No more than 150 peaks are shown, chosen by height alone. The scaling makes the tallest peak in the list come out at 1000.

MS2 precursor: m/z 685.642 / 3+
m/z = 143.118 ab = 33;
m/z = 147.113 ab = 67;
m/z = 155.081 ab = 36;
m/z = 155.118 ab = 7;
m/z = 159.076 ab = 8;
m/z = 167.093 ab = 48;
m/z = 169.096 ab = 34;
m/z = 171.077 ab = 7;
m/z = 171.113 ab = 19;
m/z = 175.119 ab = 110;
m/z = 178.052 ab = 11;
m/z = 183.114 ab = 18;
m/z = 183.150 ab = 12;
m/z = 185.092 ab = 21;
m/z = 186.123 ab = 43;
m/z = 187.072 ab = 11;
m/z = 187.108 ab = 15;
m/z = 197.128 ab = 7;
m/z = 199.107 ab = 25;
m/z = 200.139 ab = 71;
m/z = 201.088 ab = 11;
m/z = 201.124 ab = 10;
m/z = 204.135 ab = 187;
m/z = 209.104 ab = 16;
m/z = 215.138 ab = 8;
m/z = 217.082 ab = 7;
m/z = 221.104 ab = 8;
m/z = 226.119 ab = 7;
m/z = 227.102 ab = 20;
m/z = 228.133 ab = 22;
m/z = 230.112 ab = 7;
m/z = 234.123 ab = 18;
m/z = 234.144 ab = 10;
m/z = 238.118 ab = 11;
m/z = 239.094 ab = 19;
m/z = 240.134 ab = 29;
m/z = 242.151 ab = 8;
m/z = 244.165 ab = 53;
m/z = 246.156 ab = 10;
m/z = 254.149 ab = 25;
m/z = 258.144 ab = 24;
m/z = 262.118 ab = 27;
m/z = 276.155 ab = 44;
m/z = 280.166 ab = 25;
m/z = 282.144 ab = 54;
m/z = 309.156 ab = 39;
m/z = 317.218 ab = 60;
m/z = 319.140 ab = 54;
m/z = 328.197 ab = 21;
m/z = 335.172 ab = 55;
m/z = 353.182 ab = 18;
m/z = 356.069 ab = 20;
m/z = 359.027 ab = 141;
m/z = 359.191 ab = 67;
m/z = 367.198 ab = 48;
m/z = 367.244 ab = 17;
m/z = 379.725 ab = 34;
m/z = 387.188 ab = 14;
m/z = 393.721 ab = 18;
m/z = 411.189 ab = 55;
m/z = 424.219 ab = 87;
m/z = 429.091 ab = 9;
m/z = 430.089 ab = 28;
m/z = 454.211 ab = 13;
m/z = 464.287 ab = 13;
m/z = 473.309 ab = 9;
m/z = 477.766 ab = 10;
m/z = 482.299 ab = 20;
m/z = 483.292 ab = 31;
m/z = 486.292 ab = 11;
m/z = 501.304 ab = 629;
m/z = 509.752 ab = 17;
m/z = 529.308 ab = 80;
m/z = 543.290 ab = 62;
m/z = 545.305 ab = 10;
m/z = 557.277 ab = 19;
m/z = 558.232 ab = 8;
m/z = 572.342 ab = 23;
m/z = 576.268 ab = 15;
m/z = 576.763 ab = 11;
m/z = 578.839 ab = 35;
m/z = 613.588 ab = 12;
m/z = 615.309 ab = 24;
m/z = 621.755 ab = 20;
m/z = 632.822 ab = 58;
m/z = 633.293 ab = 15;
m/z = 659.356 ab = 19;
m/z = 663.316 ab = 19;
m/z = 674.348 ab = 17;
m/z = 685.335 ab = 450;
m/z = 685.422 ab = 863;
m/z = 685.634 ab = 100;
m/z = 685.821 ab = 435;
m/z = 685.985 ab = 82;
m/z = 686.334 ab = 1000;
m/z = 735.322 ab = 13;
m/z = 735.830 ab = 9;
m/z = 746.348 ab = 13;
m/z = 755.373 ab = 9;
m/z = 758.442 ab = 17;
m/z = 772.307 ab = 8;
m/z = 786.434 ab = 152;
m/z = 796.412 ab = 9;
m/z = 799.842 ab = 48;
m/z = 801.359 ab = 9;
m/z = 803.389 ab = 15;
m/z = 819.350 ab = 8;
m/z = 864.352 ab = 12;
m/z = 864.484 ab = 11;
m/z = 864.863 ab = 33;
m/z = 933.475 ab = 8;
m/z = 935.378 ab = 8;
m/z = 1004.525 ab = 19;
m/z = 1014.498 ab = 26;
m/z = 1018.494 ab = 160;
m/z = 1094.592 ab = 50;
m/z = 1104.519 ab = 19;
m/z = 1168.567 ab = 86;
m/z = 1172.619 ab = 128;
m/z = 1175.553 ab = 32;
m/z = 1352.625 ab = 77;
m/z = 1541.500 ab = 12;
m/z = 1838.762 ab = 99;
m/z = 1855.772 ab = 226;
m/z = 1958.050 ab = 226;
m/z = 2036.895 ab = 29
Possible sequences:
1) AKQEEKEEEEEEEAVAR + a sodium ion in place of a proton (+21.982 Da) (site open) (weak)
Assigned peaks: 1855.77 y15 | 175.12 y1 | 1838.76 y15-NH3 | 200.14 b2 | 799.84 y13^2 | 328.20 b3 | 183.11 b2-NH3 | 674.35 y6 | 803.39 y7 | 735.32 y12^2 | 545.31 y5 | 246.16 y2

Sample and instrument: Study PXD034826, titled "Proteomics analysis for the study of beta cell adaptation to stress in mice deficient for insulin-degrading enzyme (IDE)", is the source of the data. The sample under study is from Mus musculus. Sample conditions: strain: NOD; material: pancreatic islets. Proteins were subjected to digestion with trypsin. Spectrometer: timsTOF. The software merged each recognised isotope cluster into one peak at charge 1.